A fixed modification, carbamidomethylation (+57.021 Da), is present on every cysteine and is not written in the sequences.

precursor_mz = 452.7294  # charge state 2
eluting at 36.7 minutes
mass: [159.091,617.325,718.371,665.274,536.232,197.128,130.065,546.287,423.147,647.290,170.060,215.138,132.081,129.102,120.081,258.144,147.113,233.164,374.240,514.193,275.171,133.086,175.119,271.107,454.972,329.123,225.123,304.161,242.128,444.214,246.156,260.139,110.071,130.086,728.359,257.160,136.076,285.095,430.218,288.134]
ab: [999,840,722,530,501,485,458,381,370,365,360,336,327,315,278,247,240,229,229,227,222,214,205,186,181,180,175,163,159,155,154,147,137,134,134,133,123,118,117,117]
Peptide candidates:
  WTAGDVQK	almost certain
Elemental formula: C40H61N11O13
Calculated monoisotopic mass: 903.4450 Da
Precursor mass error: -0.9 ppm
Share of listed intensity explained: 42%
Precursor neutral mass: 903.444 Da
Order not fixed by the main ion series: G4-D5
Fragment matches: 147.113 (y(1)), 275.171 (y(2)), 374.240 (y(3)), 546.287 (y(5)), 617.325 (y(6)), 718.371 (y(7)), 288.134 (b(2)), 129.102 (y(1)-H2O), 130.086 (y(1)-NH3), 257.160 (y(2)-H2O), 258.144 (y(2)-NH3), 260.139 (a(2)), 444.214 (precursor-NH3 2+), 159.091 (W immonium)

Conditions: The biological source of the sample is Homo sapiens. Ions fragmented via HCD.